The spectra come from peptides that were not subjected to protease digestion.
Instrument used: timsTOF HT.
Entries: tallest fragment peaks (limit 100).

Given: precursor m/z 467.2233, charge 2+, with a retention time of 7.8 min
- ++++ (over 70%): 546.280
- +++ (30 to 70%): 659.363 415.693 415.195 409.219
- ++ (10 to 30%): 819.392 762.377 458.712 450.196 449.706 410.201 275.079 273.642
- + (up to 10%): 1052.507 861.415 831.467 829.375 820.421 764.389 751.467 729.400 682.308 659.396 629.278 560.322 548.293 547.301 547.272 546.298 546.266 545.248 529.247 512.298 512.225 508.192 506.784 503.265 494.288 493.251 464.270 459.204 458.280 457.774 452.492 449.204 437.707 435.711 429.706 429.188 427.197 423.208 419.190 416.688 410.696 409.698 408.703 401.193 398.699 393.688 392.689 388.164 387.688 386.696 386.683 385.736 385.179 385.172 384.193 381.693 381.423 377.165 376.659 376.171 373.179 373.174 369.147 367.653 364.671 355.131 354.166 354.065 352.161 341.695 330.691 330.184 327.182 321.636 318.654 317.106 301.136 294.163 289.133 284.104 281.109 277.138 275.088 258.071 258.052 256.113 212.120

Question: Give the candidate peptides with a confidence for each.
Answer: NGCIHRSF
ID confidence: 0.98

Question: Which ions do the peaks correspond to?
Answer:
| m/z | ion |
|---|---|
| 409.219 | y3+ |
| 546.280 | y4+ |
| 273.642 | y4++ |
| 659.363 | y5+ |
| 330.184 | y5++ |
| 762.377 | y6+ |
| 381.693 | y6++ |
| 819.392 | y7+ |
| 410.201 | y7++ |
| 275.079 | b3+ |
| 388.164 | b4+ |
| 529.247 | y4-NH3+ |
| 373.174 | y6-NH3++ |
| 401.193 | y7-H2O++ |
| 258.052 | b3-NH3+ |
| 508.192 | b5-NH3+ |
| 376.171 | b7-NH3++ |
| 458.712 | precursor-NH3++ |

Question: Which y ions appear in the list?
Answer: y3, y4, y5, y6 and y7.

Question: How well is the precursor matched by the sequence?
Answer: From the calculated m/z, 467.2216, an error of +3.6 ppm follows.

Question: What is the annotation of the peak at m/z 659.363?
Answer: At m/z 659.363: y5+, corresponding to the last 5 residues (IHRSF), charge 1+.

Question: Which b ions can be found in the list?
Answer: b3 and b4.